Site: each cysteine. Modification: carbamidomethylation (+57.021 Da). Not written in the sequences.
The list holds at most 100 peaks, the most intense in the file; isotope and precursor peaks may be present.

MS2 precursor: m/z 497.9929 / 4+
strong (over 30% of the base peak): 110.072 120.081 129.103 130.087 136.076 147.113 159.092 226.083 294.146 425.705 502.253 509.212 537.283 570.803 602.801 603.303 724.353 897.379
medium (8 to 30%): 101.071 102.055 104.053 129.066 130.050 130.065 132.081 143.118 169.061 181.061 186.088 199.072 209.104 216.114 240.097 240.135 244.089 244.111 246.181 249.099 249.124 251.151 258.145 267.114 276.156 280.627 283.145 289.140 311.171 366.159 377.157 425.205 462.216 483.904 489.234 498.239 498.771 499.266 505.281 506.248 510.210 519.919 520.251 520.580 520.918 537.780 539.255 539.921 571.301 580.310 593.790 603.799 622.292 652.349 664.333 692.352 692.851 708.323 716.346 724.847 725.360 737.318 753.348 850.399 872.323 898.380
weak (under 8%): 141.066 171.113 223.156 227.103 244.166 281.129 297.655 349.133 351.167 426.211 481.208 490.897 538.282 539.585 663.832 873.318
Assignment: ENLGQGWMTQKHERM[Oxidation]K
Reliability: high, 90%
Modifications: oxidation on M15
Chemical formula: C83H133N27O26S2
Monoisotopic mass: 1987.9356 Da
Precursor error: +3.4 ppm
Explained intensity: 39%
Species: Homo sapiens
Measured neutral mass: 1987.942 Da
Order not shown by the fragments: E1-N2, L3-Q5, G6-W7, T9-K11, H12-R14
Fragment matches:
- imm(Q), 101.071
- a1, 102.055
- imm(M), 104.053
- imm(H), 110.072
- y1-H2O, 129.103
- y1-NH3, 130.087
- y1, 147.113
- imm(W), 159.092
- b2-H2O, 226.083
- b2, 244.089
- y2, 294.146
- y8-CH4SO 2+, 505.281
- y8 2+, 537.283
- y8 2+ isotope, 537.780
- y8 2+ 2nd isotope, 538.282
- y9-CH4SO 2+, 570.803
- y9-CH4SO 2+ isotope, 571.301
- y9-H2O 2+, 593.790
- y9 2+, 602.801
- y9 2+ isotope, 603.303
- y5-CH4SO, 652.349
- y11-CH4SO 2+, 692.352
- y11-CH4SO 2+ isotope, 692.851
- y5, 716.346
- y11 2+, 724.353

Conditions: The sample was taken from Homo sapiens. Recorded for this sample: method: Q Exactive, LC-MS/MS. The sample was digested using trypsin. The method of fragmentation was HCD.